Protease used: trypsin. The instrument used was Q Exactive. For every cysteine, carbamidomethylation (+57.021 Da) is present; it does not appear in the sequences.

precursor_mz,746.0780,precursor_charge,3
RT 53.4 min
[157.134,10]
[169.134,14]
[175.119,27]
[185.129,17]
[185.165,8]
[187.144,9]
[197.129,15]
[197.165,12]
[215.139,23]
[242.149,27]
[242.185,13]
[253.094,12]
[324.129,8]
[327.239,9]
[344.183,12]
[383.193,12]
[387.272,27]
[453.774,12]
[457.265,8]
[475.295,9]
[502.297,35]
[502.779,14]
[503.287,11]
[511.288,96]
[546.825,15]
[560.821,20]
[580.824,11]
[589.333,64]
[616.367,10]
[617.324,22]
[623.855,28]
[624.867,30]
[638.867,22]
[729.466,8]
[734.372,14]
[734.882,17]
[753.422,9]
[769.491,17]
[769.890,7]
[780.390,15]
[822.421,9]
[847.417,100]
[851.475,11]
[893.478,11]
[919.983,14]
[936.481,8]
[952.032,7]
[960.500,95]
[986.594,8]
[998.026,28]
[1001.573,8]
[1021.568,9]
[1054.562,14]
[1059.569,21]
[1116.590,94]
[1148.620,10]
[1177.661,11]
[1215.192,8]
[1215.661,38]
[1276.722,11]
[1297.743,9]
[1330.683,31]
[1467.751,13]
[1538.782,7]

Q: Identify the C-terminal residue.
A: R = arginine.

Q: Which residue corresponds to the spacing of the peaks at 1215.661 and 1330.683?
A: The separation is 115.022, consistent with aspartate (D) at residue mass 115.027.

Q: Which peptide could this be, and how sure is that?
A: KLTLEIAHDVGVLTEDDIVR, probability 99%

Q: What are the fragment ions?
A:
ion	m/z
y7	847.417
b9++	511.288
y8	960.500
y10	1116.590
b11++	589.333
y11	1215.661
y4	502.297
y12	1330.683
y18++	998.026
y1	175.119
y3	387.272
internal LT	215.139
y5	617.324
b12++	638.867
y9	1059.569
b10++	560.821
b7	769.491
internal IA	185.129
internal LT-H2O	197.129
b9-NH3++	502.779
y13++	734.372
y19++	1054.562
y13	1467.751
b2	242.185
internal HD	253.094
internal TLE	344.183
b8++	453.774
b12	1276.722
b11	1177.661
b11-NH3++	580.824
internal IA-CO	157.134
b9	1021.568
internal LT-CO	187.144
internal LTLE	457.265
internal AHD	324.129
y14	1538.782
y14++	769.890

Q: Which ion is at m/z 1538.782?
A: Peak m/z 1538.782 -> y14: the last 14 residues (AHDVGVLTEDDIVR), charge 1+.

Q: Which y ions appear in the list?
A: y1, y3, y4, y5, y7, y8, y9, y10, y11, y12, y13, y14, y18 and y19.